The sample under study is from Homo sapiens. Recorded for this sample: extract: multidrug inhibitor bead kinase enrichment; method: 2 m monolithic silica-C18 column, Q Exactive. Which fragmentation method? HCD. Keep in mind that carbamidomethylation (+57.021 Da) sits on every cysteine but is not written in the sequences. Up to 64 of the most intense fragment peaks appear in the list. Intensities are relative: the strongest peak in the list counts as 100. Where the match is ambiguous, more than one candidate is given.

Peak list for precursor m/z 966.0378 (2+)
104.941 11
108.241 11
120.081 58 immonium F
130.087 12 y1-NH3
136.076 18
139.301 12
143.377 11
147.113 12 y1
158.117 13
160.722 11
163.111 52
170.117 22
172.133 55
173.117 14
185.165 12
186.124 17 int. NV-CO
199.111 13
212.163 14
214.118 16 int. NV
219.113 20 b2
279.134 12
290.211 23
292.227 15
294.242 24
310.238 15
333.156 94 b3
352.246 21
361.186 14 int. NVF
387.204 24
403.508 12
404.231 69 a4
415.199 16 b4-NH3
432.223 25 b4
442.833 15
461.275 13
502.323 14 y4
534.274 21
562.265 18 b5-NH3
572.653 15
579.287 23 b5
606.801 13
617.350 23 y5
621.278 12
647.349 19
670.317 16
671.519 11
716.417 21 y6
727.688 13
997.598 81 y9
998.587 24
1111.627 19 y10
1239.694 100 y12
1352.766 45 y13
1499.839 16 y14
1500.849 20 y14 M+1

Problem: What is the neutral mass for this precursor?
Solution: Neutral mass: 1930.061 Da; formula: (m/z − 1.00728) × 2.

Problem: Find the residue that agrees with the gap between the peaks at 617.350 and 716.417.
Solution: The step is 99.067; valine (V) has residue mass 99.068 and matches it.

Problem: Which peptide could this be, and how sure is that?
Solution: FANVFIGANPLAVDLLEK
Reliability: confident, 99%

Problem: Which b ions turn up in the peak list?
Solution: b2, b3, b4 and b5.

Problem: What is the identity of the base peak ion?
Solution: The peak at m/z 1239.694 is y12: the last 12 residues (GANPLAVDLLEK), charge 1+.